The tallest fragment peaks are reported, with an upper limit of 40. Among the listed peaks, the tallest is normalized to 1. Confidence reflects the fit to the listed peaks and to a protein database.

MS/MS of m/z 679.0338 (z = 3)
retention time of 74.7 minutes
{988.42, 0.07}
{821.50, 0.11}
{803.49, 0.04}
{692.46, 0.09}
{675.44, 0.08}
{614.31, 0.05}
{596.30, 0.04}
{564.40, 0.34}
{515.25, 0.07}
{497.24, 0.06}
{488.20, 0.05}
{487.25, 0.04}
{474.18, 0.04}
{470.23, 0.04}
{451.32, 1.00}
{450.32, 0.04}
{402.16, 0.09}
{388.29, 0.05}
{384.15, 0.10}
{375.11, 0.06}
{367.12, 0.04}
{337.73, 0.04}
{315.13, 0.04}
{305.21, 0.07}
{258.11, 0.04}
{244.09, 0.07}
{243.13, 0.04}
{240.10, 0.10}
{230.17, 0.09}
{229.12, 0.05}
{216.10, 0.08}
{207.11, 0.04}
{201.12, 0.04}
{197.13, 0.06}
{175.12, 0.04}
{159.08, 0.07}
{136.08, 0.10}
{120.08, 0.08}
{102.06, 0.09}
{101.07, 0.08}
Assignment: SAGADIVGSDDLIEQIK[+304.2071] [firm]
PTMs: a TMTpro tag on K17; Elemental formula: C81[13C]7H148N20[15N]2O32; Cleavages seen: 10 of 16
Annotated peaks: y1 451.32 | y2 564.40 | y4 821.50 | int EQ-H2O 240.10 | b5-H2O 384.15 | b5 402.16 | immonium E 102.06 | y3 692.46 | y3-NH3 675.44 | b3 216.10 | immonium Q 101.07 | b2 159.08 | b6 515.25 | b11 988.42 | tag ion 305.21 | int GAD 244.09 | b6-H2O 497.24 | int GSDD 375.11 | b7 614.31 | int DI 229.12 | a6 487.25 | int EQ 258.11 | int DI-CO 201.12 | int AGAD 315.13 | y4-H2O 803.49 | b7-H2O 596.30 | int IE 243.13

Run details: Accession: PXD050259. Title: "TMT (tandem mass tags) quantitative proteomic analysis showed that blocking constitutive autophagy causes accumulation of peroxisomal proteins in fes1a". Sample origin: Arabidopsis thaliana. Sample conditions: material: seedlings; medium: MS solid medium. For digestion, trypsin was used. Peptides were fragmented with HCD and the spectra were recorded on Q Exactive HF.